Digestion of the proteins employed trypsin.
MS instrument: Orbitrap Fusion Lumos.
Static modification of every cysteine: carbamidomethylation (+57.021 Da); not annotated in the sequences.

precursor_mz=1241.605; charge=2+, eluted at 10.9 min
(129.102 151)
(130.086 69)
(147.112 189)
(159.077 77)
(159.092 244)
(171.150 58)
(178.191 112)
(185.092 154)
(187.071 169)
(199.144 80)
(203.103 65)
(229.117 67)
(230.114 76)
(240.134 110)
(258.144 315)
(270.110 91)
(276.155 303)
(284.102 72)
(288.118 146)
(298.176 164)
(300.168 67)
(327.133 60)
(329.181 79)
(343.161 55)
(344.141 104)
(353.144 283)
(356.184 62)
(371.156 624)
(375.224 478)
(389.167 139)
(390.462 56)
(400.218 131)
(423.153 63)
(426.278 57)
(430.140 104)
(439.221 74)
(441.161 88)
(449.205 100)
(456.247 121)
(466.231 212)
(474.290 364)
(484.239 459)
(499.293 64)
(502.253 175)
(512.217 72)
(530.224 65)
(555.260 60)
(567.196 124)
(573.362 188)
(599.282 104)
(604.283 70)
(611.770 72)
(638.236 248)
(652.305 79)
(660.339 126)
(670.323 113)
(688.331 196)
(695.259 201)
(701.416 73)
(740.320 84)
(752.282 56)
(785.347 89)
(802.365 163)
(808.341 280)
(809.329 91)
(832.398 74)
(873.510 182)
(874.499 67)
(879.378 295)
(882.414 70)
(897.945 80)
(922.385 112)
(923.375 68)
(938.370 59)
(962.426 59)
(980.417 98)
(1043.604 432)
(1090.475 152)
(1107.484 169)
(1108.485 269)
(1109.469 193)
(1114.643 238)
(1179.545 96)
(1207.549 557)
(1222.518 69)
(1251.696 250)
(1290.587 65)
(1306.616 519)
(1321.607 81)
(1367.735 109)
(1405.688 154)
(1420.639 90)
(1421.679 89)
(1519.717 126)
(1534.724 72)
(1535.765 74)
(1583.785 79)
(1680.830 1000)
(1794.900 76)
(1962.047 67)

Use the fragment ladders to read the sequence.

The precursor ion at m/z 1241.605 carries charge 2+, so its neutral mass is 2481.195 Da.

Reading the y ions from the C-terminus, with water plus a proton (19.018) as the start:
y1 147.112: +128.094 = K
y2 276.155: +129.043 = E
y3 375.224: +99.069 = V
y4 474.290: +99.066 = V
y5 573.362: +99.072 = V
y6 701.416: +128.054 = Q
y8 873.510: +172.094 = a gap that may be A + T (this step gives no order)
y10 1043.604: +170.094 = a gap that may be A + V, or G + L/I (this step gives no order)
y11 1114.643: +71.039 = A
y12 1251.696: +137.053 = H
y? 1583.785: +332.089 = a gap that this step does not resolve
y? 1680.830: +97.045 = P
Difference between MH+ and the last y ion: 801.37 = a gap that this step does not resolve

We read the b series from the N-terminus, starting from a proton (1.007):
b? 187.071: +186.064 = a gap that may be W, or A + D, or E + G (this step gives no order)
b? 288.118: +101.047 = T
b? 389.167: +101.049 = T
b? 502.253: +113.086 = L/I
b? 688.331: +186.078 = W
b? 802.365: +114.034 = N

Partial sequence: {186.064}TTLWNP{332.089}HA{170.094}{172.094}QVVVEK. Leu and Ile weigh the same, so both are written L.

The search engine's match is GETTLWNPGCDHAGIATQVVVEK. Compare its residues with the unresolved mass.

186.064: GE, 186.064 by calculation
332.089: GC[Carbamidomethyl]D, 332.079 by calculation
170.094: GI, 170.106 by calculation
172.094: AT, 172.085 by calculation
Whole peptide: calculated 2481.196 Da, measured 2481.195.

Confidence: confident, 99%
Interpreted peaks:
  147.112 y1
  276.155 y2
  375.224 y3
  474.290 y4
  573.362 y5
  701.416 y6
  873.510 y8
  1043.604 y10
  1114.643 y11
  1251.696 y12
  1583.785 y15
  1680.830 y16
  1794.900 y17
  897.945 y17 2+
  187.071 b2
  288.118 b3
  389.167 b4
  502.253 b5
  688.331 b6
  802.365 b7
  129.102 y1-H2O
  130.086 y1-NH3
  258.144 y2-H2O
  832.398 y16-NH3 2+
  270.110 b3-H2O
  371.156 b4-H2O
  484.239 b5-H2O
  670.323 b6-H2O
  785.347 b7-NH3
  882.414 b8-NH3
  159.077 a2
  171.150 internal VV-CO
  185.092 internal TT-H2O
  199.144 internal VV
  203.103 internal TT
  229.117 internal VE
  230.114 internal TQ
  300.168 internal LW
  329.181 internal TQV
  400.218 internal ATQV
  430.140 internal PGCD
  567.196 internal PGCDH
  638.236 internal PGCDHA
  159.092 immonium W